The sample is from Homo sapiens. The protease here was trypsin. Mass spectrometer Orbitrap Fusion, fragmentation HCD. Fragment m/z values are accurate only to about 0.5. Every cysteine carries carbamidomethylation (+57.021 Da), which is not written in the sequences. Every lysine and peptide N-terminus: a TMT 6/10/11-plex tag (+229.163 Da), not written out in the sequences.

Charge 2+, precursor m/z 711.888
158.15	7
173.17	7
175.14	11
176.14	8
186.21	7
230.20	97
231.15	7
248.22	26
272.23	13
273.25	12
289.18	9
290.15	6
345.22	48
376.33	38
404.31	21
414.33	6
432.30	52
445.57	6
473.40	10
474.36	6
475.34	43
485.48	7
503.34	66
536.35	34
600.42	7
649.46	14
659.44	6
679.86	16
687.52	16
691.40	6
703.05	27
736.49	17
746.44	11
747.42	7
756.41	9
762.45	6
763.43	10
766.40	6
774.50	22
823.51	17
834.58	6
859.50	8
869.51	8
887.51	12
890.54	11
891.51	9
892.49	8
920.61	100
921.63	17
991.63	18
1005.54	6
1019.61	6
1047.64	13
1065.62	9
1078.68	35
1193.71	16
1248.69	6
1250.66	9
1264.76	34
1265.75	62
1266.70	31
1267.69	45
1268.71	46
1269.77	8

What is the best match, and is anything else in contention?
DSAPSSLCK, 0.99

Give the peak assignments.
376.33: y1+
536.35: y2+
649.46: y3+
736.49: y4+
823.51: y5+
920.61: y6+
991.63: y7+
1078.68: y8+
345.22: b1+
432.30: b2+
503.34: b3+
600.42: b4+
687.52: b5+
774.50: b6+
887.51: b7+
1047.64: b8+
414.33: b2-H2O+
756.41: b6-H2O+
869.51: b7-H2O+
404.31: a2+
475.34: a3+
659.44: a5+
746.44: a6+
859.50: a7+
1019.61: a8+
703.05: prec-H2O++
921.63: y6+ iso1

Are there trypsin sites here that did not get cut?
Zero missed sites.

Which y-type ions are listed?
y1, y2, y3, y4, y5, y6, y7 and y8.

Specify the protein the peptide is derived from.
Nuclear RNA export factor 2 (NXF2, Q9GZY0), residues 431 to 439.

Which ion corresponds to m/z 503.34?
m/z 503.34 = b3+; the first 3 residues (DSA), charge 1+.